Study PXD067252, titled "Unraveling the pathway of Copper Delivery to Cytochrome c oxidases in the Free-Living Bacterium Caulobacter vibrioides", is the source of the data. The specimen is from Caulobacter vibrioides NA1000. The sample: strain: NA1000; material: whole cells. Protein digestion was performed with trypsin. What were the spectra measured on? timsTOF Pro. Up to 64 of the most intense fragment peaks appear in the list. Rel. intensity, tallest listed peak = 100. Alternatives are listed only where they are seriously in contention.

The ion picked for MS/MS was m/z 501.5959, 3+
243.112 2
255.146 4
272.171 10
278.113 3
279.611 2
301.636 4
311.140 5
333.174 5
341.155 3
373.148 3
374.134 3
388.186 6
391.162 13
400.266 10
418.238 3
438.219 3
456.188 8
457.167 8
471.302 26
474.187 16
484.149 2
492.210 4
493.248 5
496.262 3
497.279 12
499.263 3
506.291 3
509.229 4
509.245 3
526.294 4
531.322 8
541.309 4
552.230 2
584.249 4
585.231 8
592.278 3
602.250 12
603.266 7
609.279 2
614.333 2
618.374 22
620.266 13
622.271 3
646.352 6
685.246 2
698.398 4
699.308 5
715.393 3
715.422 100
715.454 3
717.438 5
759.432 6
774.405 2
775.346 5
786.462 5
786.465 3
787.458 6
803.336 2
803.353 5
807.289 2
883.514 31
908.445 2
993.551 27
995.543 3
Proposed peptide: QDFTQPAPFAKPR [very strong]
PTMs: none
Molecular formula: C69H103N19O19
Precursor error: -1.3 ppm
Bonds covered: 9 of 12
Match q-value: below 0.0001
Source protein: DUF1353 domain-containing protein (CCNA_00218, A0A0H3C324)
Position in protein: 177-189
Organism: Caulobacter vibrioides
Order not shown by the fragments: Q1-F3, P12-R13
Peak annotations: y2 +PR (272.171), y3 +K (400.266), y4 +A (471.302), y5 +F (618.374), y6 +P (715.422), y7 +A (786.462), y8 +P (883.514), y9(2+) +Q (506.291), b3 +QDF (391.162), b4 +T (492.210), b5 +Q (620.266), y2-NH3 (255.146), y6-NH3 (698.398), b3-H2O (373.148), b3-NH3 (374.134), b5-H2O (602.250), b6-H2O (699.308), int PFAKP (541.309)